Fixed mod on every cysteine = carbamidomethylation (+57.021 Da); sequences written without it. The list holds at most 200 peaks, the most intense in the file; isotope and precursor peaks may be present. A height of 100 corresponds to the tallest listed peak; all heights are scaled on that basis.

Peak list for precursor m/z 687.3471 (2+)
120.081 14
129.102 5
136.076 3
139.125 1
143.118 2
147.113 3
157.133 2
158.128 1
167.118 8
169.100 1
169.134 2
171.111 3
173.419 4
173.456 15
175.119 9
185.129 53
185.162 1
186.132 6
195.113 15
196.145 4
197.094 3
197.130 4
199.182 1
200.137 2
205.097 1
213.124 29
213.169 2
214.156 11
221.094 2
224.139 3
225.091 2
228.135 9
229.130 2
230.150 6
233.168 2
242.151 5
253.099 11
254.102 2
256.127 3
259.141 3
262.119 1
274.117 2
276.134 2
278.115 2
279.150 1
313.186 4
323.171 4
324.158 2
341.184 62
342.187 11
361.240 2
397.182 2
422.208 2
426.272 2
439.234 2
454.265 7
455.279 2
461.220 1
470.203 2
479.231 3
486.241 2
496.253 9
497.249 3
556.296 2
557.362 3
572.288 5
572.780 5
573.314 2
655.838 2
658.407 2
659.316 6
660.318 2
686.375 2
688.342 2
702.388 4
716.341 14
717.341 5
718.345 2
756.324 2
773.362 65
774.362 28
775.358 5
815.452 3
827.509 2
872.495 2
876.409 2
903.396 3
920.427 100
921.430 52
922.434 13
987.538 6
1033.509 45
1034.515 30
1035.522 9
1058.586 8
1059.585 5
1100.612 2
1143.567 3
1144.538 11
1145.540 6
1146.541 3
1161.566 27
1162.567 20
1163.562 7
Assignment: [Acetyl]-AVQIFGGYGYTR
Estimated confidence: moderate, 80%
Other candidates: none
Annotated peaks:
120.081: imm F
136.076: imm Y
175.119: y1
185.129: a2
186.132: a2 isotope
195.113: b2-H2O
205.097: internal-FG
213.124: b2
214.156: internal-QI-CO
221.094: internal-GY
228.135: internal-VQ
242.151: internal-QI
259.141: y2-NH3
262.119: internal-FGG
278.115: internal-GGY
313.186: a3
323.171: b3-H2O
324.158: b3-NH3
341.184: b3
342.187: b3 isotope
422.208: y3-NH3
426.272: a4
439.234: y3
454.265: b4
479.231: y4-NH3
496.253: y4
572.288: y10-H2O^2
572.780: y10-NH3^2
659.316: y5
660.318: y5 isotope
716.341: y6
717.341: y6 isotope
718.345: y6 2nd isotope
756.324: y7-NH3
773.362: y7
774.362: y7 isotope
903.396: y8-NH3
920.427: y8
921.430: y8 isotope
922.434: y8 2nd isotope
1033.509: y9
1034.515: y9 isotope
1035.522: y9 2nd isotope
1143.567: y10-H2O
1144.538: y10-NH3
1145.540: y10-NH3 isotope
1146.541: y10-NH3 2nd isotope
1161.566: y10
1162.567: y10 isotope
1163.562: y10 2nd isotope

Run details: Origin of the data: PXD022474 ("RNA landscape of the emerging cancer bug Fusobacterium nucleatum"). Sampled organism(s): Fusobacterium nucleatum subsp. nucleatum ATCC 23726. The sample: strain: ATCC 23726. The proteins underwent trypsin digestion. MS instrument: Orbitrap Fusion | fragmentation: HCD.